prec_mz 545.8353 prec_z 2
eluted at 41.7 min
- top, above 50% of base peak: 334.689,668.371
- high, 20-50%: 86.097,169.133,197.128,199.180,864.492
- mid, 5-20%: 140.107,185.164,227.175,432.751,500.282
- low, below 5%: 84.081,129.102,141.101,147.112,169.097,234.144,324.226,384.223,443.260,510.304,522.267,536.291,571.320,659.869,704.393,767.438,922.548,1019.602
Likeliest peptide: LLPVPAGPQAK 0.99
Formula: C51H87N13O13
Error: +1.3 ppm
Explained intensity: 92%
Taxon: Homo sapiens
Observed mass: 1089.656 Da
Order not fixed by the main ion series: P8-A10
Explained peaks:
| m/z | ion |
|---|---|
| 668.371 | y7 |
| 334.689 | y7++ |
| 169.133 | internal-PV-CO |
| 197.128 | internal-PV |
| 86.097 | imm(L/I) |
| 864.492 | y9 |
| 199.180 | a2 |
| 227.175 | b2 |
| 432.751 | y9++ |
| 500.282 | y5 |
| 571.320 | y6 |
| 129.102 | y1-H2O |
| 324.226 | b3 |
| 767.438 | y8 |
| 141.101 | internal-PA-CO |
| 84.081 | imm(K-NH3) |
| 169.097 | internal-PA |
| 147.112 | y1 |
| 384.223 | y8++ |
| 522.267 | internal-PAGPQA |
| 443.260 | y4 |

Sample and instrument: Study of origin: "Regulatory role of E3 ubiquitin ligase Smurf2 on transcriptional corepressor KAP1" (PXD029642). Sample species: Homo sapiens. Experimental condition: strain: HEK293T; material: cells; genotype: FLAG-KAP1 overexpression. Proteins were subjected to digestion with trypsin. Recorded with HCD fragmentation (instrument: Q Exactive).